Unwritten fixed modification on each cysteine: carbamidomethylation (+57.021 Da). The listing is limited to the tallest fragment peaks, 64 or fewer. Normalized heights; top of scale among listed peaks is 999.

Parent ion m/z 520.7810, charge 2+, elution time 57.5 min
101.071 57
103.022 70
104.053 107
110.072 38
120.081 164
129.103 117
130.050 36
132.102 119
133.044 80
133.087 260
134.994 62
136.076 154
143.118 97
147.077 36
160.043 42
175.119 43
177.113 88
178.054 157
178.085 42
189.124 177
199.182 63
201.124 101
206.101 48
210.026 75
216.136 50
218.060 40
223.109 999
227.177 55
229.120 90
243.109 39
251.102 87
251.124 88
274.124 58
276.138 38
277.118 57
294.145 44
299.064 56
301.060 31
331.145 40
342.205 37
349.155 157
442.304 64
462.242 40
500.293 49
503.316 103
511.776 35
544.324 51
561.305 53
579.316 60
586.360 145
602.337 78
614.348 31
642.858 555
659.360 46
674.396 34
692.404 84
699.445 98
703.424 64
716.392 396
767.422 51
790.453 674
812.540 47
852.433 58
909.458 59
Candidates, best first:
1) SYSKLLCGL - 0.99
Calculated mass: 1039.5372 Da; Precursor error: +9.8 ppm; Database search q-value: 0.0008; Termini: one end was not made by the enzyme
Assignments: 132.102 -> y(1), 133.044 -> C(cam) immonium, 136.076 -> Y immonium, 189.124 -> y(2), 199.182 -> internal-LL-CO, 216.136 -> internal-SK, 218.060 -> internal-CG, 223.109 -> a(2), 227.177 -> internal-LL, 251.102 -> b(2), 274.124 -> internal-LC, 331.145 -> y(3)-H2O, 349.155 -> y(3), 442.304 -> internal-SKLL, 462.242 -> y(4), 511.776 -> precursor-H2O++, 561.305 -> b(5)-H2O, 579.316 -> b(5), 674.396 -> b(6)-H2O, 692.404 -> b(6), 703.424 -> y(6), 790.453 -> y(7), 852.433 -> b(7), 909.458 -> b(8)

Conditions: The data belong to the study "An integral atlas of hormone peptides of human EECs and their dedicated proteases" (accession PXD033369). Species: Homo sapiens. Experimental condition: genotype: PCSK1 knockout. Digest: trypsin. Instrument for these spectra: Orbitrap Exploris 480.